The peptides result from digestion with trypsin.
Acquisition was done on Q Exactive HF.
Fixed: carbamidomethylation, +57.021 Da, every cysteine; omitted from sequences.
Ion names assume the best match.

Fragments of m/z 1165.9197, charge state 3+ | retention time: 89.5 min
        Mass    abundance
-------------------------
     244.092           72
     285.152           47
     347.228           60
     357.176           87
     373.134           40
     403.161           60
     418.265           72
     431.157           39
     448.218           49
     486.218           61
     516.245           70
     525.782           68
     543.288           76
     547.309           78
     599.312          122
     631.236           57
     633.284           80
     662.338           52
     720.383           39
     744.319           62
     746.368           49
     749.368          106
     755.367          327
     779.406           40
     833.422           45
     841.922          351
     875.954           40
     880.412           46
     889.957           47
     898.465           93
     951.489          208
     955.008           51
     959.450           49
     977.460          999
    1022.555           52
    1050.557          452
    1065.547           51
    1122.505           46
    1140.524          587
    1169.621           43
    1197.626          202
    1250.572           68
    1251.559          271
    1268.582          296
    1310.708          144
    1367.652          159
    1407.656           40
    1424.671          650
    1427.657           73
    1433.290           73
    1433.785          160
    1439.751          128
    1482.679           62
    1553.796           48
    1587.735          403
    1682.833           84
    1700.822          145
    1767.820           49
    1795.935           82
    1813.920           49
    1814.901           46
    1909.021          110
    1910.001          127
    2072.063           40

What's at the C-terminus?
K, lysine.

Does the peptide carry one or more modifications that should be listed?
No modifications to list.

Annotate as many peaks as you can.
347.228: y3 +LSK, 418.265: y4 +A, 547.309: y5 +E, 662.338: y6 +D, 749.368: y7 +S, 880.412: y8 +M, 977.460: y9 +P, 1140.524: y10 +Y, 1268.582: y11 +Q, 1367.652: y12 +V, 1424.671: y13 +G, 1587.735: y14 +Y, 1700.822: y15 +L, 543.288: b5, 755.367: b7 +PD, 951.489: b9 +PV, 1050.557: b10 +V, 525.782: b10^2, 1197.626: b11 +F, 599.312: b11^2, 1310.708: b12 +L, 1439.751: b13 +E, 720.383: b13^2, 1553.796: b14 +N, 1682.833: b15 +E, 841.922: b15^2, 1795.935: b16 +L, 898.465: b16^2, 1909.021: b17 +L, 955.008: b17^2, 2072.063: b18 +Y, 959.450: y9-18, 1122.505: y10-18, 1250.572: y11-18, 1251.559: y11-17, 1407.656: y13-17, 889.957: b16-17^2, 244.092: internal EN, 357.176: internal LEN, 373.134: internal ENE, 431.157: internal PMSD, 448.218: internal YGVQ, 486.218: internal LENE, 631.236: internal PMSDEA

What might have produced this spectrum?
SAIRDPDPVVFLENELLYGVQYPMSDEALSK - 99%

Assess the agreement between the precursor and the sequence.
Calculated m/z 1165.9166 implies an error of +2.7 ppm.